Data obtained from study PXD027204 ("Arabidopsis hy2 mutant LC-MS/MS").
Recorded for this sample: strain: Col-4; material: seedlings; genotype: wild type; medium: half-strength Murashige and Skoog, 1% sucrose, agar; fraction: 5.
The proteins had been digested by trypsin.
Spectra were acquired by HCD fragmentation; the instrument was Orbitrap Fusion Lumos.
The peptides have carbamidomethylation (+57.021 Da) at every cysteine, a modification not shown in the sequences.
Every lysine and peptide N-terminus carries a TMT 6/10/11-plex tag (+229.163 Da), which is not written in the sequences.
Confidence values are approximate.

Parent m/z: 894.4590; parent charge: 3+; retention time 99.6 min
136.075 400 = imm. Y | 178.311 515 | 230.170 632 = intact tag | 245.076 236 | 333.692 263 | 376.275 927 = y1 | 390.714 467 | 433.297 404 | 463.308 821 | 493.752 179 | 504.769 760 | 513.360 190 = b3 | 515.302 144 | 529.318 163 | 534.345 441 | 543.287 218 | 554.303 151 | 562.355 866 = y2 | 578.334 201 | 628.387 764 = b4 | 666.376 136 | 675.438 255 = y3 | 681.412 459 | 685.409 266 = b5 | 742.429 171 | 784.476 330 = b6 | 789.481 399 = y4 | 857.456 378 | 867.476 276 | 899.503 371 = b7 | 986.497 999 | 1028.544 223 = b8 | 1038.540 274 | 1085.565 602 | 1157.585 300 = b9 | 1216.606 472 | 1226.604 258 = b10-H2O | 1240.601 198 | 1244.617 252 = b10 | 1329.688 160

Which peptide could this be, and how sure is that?
GLIN[+0.9840]GVDEESYQEDINLWK, 90%

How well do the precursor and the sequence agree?
m/z (calc) = 894.4619; error = -3.2 ppm.

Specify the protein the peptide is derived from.
Probable methyltransferase PMT14 (At4g18030, Q94EJ6), residues 424 to 442.

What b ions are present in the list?
b3, b4, b5, b6, b7, b8, b9 and b10.

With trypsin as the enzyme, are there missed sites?
Missed sites: 0.